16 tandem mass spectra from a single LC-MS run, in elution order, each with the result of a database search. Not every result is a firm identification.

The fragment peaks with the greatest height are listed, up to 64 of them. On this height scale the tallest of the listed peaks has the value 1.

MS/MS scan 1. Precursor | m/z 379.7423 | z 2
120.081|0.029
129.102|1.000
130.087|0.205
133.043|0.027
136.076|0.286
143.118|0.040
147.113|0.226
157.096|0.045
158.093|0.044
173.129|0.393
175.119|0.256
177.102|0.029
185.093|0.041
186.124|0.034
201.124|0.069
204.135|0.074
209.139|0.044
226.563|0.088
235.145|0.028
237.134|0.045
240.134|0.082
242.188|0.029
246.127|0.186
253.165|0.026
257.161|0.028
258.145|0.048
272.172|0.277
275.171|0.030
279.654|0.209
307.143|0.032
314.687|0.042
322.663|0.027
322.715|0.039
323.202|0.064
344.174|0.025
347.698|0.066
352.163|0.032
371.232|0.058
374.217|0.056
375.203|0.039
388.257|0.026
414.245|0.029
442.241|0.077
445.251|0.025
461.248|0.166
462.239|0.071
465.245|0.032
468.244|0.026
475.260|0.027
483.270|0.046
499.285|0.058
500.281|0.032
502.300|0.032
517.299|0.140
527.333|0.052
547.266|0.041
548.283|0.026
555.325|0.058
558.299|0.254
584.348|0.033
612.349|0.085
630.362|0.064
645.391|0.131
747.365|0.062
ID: LKEAGIK
Certainty: 0.65
Peaks accounted for:
y1-H2O: 129.102
y1-NH3: 130.087
y1: 147.113
b2: 242.188
y6-NH3^2+: 314.687
y6^2+: 323.202
b3: 371.232
y4: 388.257
b5: 499.285
y5-NH3: 500.281
y5: 517.299
y6: 645.391

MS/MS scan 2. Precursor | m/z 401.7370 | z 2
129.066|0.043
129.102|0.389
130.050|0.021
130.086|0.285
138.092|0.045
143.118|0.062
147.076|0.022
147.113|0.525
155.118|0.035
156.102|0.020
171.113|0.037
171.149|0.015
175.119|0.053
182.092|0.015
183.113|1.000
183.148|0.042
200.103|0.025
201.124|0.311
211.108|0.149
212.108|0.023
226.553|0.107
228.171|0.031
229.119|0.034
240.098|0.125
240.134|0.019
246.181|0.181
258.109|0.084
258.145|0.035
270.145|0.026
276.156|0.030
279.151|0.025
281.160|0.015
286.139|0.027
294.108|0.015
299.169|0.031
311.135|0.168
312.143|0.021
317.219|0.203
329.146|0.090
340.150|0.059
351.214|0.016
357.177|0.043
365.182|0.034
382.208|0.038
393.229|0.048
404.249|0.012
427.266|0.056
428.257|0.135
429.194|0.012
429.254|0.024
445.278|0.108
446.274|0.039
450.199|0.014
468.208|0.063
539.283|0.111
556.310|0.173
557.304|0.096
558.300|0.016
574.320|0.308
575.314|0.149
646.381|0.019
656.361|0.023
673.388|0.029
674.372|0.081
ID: KVEGLEK
Certainty: 0.35
Peaks accounted for:
y1-H2O: 129.102
y1-NH3: 130.086
y1: 147.113
b2: 228.171
y2-H2O: 258.145
y2: 276.156
y5-H2O^2+: 279.151
internal VEG: 286.139
parent-NH3^2+: 393.229
b6: 656.361
y6: 674.372

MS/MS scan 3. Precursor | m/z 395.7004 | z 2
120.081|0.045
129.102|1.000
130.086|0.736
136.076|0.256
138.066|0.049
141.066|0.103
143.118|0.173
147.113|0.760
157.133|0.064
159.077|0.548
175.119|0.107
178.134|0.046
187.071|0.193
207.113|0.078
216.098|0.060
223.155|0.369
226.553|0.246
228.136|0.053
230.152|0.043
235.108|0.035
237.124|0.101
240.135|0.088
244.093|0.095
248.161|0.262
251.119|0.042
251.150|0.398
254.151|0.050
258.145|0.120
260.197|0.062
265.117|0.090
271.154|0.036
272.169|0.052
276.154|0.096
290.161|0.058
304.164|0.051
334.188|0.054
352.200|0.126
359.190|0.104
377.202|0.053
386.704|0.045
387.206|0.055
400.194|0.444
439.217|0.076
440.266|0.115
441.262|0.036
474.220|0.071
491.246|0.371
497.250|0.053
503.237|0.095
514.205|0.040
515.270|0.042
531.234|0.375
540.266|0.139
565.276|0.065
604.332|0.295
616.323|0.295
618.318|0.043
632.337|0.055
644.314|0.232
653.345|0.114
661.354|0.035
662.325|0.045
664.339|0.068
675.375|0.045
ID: DAINETK
Certainty: 0.95
Bond coverage: 5 of 6
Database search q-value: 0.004
Peaks accounted for:
y1-H2O: 129.102
y1-NH3: 130.086
y1: 147.113
a2: 159.077
b2: 187.071
y2-H2O: 230.152
y4-H2O^2+: 237.124
y2: 248.161
y3-H2O: 359.190
y3: 377.202
y4-NH3: 474.220
y4: 491.246
y5: 604.332

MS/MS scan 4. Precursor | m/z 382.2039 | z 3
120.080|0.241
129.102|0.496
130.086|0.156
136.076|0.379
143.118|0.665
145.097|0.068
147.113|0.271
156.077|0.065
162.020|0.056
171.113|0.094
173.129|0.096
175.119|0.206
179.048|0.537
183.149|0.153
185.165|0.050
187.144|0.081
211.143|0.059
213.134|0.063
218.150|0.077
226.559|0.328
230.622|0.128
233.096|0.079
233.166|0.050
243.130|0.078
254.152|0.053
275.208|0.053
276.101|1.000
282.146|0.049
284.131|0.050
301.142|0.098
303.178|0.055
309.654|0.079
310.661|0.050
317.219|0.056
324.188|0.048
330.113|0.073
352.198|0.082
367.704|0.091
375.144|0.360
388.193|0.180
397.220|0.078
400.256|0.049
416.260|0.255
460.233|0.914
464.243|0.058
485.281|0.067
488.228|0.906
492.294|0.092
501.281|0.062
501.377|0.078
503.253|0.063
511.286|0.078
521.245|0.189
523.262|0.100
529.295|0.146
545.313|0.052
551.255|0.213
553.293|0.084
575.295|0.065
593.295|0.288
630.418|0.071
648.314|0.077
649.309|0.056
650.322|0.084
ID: unassigned

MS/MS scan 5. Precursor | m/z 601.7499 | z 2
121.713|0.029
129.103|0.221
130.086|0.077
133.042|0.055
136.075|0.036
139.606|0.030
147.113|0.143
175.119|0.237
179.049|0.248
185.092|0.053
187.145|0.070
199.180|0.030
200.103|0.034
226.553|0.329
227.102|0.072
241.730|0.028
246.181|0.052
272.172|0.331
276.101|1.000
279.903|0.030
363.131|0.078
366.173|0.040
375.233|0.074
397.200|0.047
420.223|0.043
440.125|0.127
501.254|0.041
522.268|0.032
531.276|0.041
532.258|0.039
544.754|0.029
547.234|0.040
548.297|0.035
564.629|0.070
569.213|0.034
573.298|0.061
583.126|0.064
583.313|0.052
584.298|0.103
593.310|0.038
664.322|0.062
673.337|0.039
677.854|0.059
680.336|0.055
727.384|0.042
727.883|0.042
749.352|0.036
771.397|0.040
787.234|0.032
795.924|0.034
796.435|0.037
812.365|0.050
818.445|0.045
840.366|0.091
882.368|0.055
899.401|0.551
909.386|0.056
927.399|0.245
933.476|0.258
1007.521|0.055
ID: none found

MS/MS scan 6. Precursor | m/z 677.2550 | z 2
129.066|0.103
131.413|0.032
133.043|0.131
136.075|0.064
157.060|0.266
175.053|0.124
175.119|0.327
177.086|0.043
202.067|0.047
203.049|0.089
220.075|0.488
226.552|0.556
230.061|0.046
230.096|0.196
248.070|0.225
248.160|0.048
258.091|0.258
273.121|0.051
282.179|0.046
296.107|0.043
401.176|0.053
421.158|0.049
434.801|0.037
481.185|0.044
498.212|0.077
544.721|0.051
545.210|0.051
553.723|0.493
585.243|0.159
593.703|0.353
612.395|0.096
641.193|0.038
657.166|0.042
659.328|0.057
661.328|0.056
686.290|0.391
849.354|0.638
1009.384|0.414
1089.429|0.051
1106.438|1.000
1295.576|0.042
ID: none found

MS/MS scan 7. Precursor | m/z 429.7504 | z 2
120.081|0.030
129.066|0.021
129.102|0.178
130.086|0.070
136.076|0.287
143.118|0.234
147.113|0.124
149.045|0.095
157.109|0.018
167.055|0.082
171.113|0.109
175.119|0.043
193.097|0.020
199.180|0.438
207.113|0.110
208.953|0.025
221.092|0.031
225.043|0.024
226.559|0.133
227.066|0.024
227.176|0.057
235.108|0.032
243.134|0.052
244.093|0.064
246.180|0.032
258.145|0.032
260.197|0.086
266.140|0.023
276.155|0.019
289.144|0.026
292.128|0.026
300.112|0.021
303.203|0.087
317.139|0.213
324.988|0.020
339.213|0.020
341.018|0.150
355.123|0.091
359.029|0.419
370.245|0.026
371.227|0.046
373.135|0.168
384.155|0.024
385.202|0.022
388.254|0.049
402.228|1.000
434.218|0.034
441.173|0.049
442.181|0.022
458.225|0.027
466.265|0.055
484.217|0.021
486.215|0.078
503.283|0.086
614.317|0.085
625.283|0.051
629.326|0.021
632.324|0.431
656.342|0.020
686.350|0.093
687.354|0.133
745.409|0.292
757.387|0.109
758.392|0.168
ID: IIEDQIK
Certainty: 0.95
Bond coverage: 6 of 6
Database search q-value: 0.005
Peaks accounted for:
y1-H2O: 129.102
y1-NH3: 130.086
y1: 147.113
a2: 199.180
b2: 227.176
y2: 260.197
internal EDQ-H2O: 355.123
y3-H2O: 370.245
y3-NH3: 371.227
internal EDQ: 373.135
y3: 388.254
y4: 503.283
y5-H2O: 614.317
y5: 632.324
y6: 745.409

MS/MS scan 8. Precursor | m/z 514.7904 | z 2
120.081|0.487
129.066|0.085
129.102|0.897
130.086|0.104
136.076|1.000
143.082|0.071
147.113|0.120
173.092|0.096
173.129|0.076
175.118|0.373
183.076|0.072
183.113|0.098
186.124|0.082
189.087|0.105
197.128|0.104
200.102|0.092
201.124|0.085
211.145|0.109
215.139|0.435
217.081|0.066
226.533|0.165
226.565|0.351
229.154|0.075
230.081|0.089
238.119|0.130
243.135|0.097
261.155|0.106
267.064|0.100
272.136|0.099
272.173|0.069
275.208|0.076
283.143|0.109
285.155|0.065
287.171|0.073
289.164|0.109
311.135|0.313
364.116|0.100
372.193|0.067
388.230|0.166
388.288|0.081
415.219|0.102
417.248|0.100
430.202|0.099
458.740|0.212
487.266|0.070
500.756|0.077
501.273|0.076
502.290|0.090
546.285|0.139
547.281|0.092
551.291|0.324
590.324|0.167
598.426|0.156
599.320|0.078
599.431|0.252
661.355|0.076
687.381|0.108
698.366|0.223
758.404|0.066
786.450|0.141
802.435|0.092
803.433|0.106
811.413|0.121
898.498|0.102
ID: EIVANIQNK
Certainty: 0.80
Peaks accounted for:
y1-H2O: 129.102
y1-NH3: 130.086
y1: 147.113
a2: 215.139
b2: 243.135
y2: 261.155
y3-NH3: 372.193
y5-NH3: 599.320
y6: 687.381
y7: 786.450

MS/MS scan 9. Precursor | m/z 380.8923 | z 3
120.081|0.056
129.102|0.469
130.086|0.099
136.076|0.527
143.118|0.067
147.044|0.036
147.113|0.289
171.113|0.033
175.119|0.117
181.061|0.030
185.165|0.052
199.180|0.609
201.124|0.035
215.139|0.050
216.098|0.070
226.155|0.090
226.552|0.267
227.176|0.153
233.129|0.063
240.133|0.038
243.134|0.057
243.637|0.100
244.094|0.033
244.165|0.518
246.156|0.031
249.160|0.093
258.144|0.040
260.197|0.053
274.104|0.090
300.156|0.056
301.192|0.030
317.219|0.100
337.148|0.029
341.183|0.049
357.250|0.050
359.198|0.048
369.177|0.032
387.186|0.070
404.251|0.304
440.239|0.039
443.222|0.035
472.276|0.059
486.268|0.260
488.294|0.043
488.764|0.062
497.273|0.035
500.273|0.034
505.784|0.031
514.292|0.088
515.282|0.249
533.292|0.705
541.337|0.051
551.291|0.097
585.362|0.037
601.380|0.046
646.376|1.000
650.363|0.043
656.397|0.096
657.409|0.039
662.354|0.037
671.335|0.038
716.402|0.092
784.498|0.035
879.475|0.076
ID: INEKAVEIPK
Certainty: 0.95
Bond coverage: 7 of 9
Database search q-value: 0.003
Peaks accounted for:
y1-H2O: 129.102
y1-NH3: 130.086
y1: 147.113
y2-H2O: 226.155
y2: 244.165
y3: 357.250
y9-NH3^2+: 505.784
y9^2+: 514.292
y5: 585.362
y6: 656.397
y7: 784.498

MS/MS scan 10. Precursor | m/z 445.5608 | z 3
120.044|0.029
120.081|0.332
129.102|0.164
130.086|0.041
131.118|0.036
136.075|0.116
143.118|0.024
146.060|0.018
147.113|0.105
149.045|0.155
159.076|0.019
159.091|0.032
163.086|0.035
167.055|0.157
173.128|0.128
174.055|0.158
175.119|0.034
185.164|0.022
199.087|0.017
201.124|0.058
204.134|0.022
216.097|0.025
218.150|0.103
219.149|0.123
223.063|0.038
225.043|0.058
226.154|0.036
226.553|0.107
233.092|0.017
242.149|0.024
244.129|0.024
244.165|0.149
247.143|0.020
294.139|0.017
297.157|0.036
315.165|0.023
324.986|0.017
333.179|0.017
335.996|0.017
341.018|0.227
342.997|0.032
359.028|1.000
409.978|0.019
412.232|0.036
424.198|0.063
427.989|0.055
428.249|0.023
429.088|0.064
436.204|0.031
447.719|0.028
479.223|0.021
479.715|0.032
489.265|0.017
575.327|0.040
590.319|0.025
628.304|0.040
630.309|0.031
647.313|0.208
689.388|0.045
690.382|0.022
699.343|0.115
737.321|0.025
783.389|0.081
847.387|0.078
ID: no peptide assigned

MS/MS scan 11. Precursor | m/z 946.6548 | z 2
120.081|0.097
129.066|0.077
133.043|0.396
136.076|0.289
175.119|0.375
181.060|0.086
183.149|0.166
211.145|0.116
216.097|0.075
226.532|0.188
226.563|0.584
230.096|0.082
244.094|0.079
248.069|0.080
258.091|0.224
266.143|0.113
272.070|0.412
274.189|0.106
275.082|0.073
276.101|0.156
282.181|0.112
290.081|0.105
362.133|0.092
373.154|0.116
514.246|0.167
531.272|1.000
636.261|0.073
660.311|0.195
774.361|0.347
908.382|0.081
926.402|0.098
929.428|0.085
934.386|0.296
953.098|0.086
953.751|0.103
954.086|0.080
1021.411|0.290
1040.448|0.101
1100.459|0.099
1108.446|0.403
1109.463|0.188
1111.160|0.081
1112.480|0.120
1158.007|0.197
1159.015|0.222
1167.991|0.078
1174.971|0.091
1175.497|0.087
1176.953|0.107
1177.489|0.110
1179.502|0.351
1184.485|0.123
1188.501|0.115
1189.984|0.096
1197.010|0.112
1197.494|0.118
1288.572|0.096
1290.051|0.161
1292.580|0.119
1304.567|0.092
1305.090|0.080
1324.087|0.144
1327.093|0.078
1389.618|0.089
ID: no peptide assigned

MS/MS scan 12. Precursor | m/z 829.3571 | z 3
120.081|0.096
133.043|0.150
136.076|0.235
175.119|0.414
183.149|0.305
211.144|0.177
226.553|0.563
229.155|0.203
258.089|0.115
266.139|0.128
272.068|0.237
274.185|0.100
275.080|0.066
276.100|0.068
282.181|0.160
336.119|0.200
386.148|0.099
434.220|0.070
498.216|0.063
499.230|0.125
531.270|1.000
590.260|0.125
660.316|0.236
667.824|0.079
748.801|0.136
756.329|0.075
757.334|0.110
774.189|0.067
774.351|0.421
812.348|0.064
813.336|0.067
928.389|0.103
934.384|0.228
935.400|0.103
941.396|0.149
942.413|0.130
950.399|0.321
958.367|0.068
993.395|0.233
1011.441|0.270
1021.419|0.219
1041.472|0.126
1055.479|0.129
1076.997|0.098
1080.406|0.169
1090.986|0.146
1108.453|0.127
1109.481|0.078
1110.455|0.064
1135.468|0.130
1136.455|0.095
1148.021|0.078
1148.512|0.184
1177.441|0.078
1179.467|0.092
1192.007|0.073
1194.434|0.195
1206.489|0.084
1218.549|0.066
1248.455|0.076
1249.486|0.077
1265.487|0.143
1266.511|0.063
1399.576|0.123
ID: unknown

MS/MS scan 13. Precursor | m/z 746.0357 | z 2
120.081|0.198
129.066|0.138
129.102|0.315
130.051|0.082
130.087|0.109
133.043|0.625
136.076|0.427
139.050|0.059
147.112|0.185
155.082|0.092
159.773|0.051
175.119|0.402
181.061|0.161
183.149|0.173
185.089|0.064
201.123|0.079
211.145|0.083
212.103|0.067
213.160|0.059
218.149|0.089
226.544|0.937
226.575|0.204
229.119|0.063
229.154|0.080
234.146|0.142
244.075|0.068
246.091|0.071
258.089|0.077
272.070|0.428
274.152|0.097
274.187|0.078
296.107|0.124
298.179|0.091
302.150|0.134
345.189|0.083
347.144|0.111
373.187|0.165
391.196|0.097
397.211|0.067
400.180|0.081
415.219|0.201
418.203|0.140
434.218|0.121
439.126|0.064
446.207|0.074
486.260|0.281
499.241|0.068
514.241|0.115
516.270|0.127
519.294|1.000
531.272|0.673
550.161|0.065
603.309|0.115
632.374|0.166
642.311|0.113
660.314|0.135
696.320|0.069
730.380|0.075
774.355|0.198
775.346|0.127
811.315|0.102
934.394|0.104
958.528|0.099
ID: unidentified

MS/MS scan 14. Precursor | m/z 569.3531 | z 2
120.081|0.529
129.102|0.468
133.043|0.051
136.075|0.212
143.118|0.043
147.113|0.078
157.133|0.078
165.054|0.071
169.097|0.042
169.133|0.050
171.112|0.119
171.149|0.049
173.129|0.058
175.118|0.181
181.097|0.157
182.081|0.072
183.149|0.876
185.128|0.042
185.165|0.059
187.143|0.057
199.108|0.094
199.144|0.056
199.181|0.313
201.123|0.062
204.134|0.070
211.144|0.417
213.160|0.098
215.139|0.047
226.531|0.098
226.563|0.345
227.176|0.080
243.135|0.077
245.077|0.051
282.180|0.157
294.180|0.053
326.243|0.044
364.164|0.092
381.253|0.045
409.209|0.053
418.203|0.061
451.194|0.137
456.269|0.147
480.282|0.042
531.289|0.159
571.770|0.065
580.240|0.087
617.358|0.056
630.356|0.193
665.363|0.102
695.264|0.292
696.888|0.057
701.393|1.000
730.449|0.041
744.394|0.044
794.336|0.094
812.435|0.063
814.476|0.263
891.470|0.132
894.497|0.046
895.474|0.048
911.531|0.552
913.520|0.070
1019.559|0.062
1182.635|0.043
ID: LIPIAVLNER
Certainty: 0.99
Bond coverage: 7 of 9
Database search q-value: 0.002
Peaks accounted for:
y1: 175.118
a2: 199.181
b2: 227.176
internal PIA: 282.180
y3: 418.203
y8^2+: 456.269
y4: 531.289
y5: 630.356
y6: 701.393
y7: 814.476
y8-NH3: 894.497
y8: 911.531

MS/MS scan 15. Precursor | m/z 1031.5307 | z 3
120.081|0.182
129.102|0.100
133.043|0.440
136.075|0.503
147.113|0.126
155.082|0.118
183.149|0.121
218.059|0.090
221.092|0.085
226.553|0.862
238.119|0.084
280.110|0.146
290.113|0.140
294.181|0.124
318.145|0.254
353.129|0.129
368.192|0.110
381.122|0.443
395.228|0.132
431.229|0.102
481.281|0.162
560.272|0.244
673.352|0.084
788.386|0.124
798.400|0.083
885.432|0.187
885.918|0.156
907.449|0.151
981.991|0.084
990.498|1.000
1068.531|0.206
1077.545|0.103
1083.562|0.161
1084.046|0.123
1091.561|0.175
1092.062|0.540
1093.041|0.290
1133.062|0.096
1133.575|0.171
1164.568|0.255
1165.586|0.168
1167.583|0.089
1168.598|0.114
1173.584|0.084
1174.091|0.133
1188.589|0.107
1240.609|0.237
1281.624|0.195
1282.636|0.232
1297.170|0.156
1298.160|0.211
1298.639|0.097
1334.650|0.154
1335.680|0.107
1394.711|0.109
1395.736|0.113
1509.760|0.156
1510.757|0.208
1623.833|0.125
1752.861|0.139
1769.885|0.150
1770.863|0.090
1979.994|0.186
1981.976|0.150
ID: unidentified

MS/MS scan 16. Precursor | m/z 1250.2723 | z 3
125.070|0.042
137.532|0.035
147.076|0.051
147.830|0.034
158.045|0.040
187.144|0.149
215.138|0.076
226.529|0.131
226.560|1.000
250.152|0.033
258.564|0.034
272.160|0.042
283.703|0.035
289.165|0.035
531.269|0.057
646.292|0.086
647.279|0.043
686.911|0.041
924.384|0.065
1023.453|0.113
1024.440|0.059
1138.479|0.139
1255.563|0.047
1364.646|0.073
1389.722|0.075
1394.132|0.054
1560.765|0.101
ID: TIGYSGSILATQSAKEFEGM[Oxidation]TPVLIDVYDQNDNR
Certainty: 0.90
Bond coverage: 9 of 33
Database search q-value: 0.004
Peaks accounted for:
a2: 187.144
b2: 215.138
b3: 272.160
y2: 289.165
y5: 646.292
y7: 924.384
y8: 1023.453
y9: 1138.479
y11: 1364.646
y13: 1560.765

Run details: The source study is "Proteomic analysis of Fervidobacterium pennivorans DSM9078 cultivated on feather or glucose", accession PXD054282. Biological source: Fervidobacterium pennivorans DSM 9078. Experimental condition: strain: DSM 9078; genome: CP003260. Proteins were digested with trypsin. Which instrument? Orbitrap Exploris 480.